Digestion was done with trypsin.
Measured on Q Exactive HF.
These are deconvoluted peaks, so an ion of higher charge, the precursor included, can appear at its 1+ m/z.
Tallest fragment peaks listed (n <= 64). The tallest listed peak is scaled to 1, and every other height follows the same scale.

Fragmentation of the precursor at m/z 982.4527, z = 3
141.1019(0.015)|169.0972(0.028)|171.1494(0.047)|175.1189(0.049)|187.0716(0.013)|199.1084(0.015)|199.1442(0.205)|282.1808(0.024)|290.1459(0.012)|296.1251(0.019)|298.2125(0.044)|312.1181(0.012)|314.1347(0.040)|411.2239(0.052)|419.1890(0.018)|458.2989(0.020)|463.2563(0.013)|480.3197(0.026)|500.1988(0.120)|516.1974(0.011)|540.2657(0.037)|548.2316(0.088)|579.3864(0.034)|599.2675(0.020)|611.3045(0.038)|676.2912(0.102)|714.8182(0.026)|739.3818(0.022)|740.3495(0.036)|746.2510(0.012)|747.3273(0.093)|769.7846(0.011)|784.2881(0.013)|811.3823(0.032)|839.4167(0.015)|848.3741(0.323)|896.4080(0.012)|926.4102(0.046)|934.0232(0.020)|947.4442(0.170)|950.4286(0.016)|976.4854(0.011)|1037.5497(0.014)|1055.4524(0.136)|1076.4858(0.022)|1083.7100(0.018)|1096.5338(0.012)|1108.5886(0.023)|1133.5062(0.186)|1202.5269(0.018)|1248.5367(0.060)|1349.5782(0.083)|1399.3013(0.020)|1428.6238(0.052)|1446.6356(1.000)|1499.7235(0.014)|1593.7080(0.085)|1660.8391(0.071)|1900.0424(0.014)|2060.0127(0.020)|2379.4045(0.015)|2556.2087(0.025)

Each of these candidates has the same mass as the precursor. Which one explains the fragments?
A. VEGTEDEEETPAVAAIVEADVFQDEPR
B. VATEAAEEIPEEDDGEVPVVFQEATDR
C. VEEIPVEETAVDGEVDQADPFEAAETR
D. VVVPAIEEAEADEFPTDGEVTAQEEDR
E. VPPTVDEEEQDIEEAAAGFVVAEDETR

VVVPAIEEAEADEFPTDGEVTAQEEDR, listed as D. Matches among the b and y ions: 2 for A, 2 for B, 2 for C, 20 for D and 2 for E.

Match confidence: firm, 99%
Explained peaks: {"int(PA-CO)": 141.1019, "int(PA)": 169.0972, "a2": 171.1494, "y1": 175.1189, "int(AD)": 187.0716, "int(PT)": 199.1084, "b2": 199.1442, "int(PAI)": 282.1808, "y2": 290.1459, "int(PTD-H2O)": 296.1251, "b3": 298.2125, "int(PTD)": 314.1347, "int(PAIE)": 411.2239, "y3": 419.1890, "int(PTDGE)": 500.1988, "int(PAIEE)": 540.2657, "y4": 548.2316, "b6": 579.3864, "int(PTDGEV)": 599.2675, "int(PAIEEA)": 611.3045, "y5": 676.2912, "y13-H2O^2+": 714.8182, "y6": 747.3273, "y7": 848.3741, "y8": 947.4442, "b10": 1037.5497, "y9": 1076.4858, "b11": 1108.5886, "y10": 1133.5062, "y11": 1248.5367, "y12": 1349.5782, "y13-H2O": 1428.6238, "y13": 1446.6356, "b14": 1499.7235, "y14": 1593.7080}